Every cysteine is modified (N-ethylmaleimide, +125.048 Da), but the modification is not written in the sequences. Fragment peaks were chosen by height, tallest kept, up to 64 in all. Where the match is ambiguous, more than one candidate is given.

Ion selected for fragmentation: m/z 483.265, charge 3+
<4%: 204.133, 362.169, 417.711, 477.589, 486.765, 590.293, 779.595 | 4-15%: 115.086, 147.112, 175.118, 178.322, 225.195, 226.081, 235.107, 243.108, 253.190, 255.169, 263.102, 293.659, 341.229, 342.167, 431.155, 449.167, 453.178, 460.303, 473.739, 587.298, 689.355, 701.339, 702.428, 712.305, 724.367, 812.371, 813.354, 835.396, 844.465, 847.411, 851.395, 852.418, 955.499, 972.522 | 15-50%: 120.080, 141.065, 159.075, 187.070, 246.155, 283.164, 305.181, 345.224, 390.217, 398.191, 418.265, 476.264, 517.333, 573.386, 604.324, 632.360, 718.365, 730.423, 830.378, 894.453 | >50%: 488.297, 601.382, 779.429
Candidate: RLAFIENQMVAR
Certainty: 0.80
Next best: RIAFIENQMVAR 0.20
Annotated peaks for the first candidate: 488.297 [b4], 601.382 [b5], 476.264 [y4], 120.080 [imm. F], 345.224 [y3], 730.423 [b6], 718.365 [y6], 604.324 [y5], 246.155 [y2], 830.378 [y7-NH3], 573.386 [a5], 175.118 [y1], 844.465 [b7], 701.339 [y6-NH3], 847.411 [y7], 460.303 [a4], 341.229 [b3], 972.522 [b8], 243.108 [int(NQ)], 955.499 [b8-NH3], 702.428 [a6], 587.298 [y5-NH3], 486.765 [b8 2+], 477.589 [p-NH3 3+]
Probably co-isolated: ADFDVLGTK (2+, m/z 483.25): 147.112 [y1], 187.070 [b2], 305.181 [y3], 418.265 [y4], 449.167 [b4], 517.333 [y5], 632.360 [y6], 779.429 [y7], 894.453 [y8]

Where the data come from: Species listed for the study: Yarrowia lipolytica and Rhodotorula toruloides. Sample conditions: strain: IFO0880; material: cells; method: label-free data-dependent acquisition, Orbitrap Fusion Lumos. Enzyme: trypsin. Method used for fragmentation: HCD.